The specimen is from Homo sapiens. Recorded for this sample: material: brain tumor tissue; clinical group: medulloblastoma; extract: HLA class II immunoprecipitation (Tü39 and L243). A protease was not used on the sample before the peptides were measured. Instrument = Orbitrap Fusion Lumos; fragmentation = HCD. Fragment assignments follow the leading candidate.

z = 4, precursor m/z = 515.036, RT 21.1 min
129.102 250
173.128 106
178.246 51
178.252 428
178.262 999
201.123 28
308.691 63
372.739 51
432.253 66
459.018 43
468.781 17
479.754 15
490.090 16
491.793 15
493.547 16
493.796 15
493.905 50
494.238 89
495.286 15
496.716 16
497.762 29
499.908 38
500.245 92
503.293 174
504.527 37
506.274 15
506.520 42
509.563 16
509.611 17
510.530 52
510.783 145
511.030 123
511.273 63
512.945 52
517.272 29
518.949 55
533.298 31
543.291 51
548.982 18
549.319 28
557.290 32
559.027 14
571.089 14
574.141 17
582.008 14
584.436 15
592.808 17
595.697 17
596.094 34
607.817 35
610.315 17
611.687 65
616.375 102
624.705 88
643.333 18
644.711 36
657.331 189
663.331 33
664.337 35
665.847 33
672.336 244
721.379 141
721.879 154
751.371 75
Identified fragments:
| m/z | ion |
|---|---|
| 432.253 | y3 +KER |
| 503.293 | y4 +A |
| 616.375 | y5 +L |
| 308.691 | y5^2 |
| 372.739 | y6^2 +K |
| 557.290 | b9^2 |
| 592.808 | b10^2 +A |
| 657.331 | b11^2 +E |
| 721.379 | b12^2 +K |
| 518.949 | b13^3 +L |
| 510.530 | precursor-H2O^4 |
| 510.783 | precursor-NH3^4 |
| 511.030 | precursor-NH3^4+i |
| 721.879 | b12^2+i |
Suggested sequence: QERKRAQSEAEKLAKER [90%]
Modified residues: none | Elemental formula: C84H149N31O29 | Cleavages seen: 6 of 16 | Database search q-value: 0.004 | Protein's organism: Homo sapiens | Measured neutral mass: 2056.115 Da